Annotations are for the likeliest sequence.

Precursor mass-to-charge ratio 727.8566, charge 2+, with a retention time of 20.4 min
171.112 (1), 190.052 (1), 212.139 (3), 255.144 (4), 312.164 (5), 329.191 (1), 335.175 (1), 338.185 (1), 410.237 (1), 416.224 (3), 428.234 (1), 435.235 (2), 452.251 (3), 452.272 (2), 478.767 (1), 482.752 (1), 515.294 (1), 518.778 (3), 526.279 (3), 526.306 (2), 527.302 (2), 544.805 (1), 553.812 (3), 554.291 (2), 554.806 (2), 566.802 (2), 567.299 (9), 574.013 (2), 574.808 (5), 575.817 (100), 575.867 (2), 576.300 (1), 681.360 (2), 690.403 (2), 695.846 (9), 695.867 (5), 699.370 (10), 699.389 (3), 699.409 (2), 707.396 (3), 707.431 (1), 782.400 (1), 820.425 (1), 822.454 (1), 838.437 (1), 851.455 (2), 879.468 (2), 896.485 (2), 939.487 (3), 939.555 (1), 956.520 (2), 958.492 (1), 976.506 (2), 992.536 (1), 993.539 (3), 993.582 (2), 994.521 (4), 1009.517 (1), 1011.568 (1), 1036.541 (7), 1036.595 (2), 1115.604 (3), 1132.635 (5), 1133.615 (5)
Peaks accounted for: b1 (190.052), y2-NH3 (255.144), y3-NH3 (312.164), y3 (329.191), y4 (416.224), y8++ (428.234), y9++ (478.767), y5 (515.294), y10-NH3++ (518.778), y11-H2O++ (566.802), y11-NH3++ (567.299), y11++ (575.817), y7-H2O (681.360), y7 (699.370), y8-NH3 (838.437), y9-NH3 (939.487), y9 (956.520), y10-NH3 (1036.541), y11-NH3 (1133.615)
Match: (+42.01)-M(+15.99)DPPTRPSVSGPR
Match confidence: very high
Other possibilities: n/a
Elemental formula: C60H99N19O21S
Calculated monoisotopic mass: 1453.6984 Da
Precursor mass error: +0.2 ppm
Share of listed intensity explained: 61%
Organism: Mus musculus
Neutral mass: 1453.699 Da
Order taken from the database: P7-S8, G11-R13

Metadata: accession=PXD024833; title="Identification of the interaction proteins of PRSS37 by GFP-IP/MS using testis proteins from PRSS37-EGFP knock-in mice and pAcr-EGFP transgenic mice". Material from Mus musculus was analysed. The protease used was trypsin. Instrument for these spectra: TripleTOF 5600.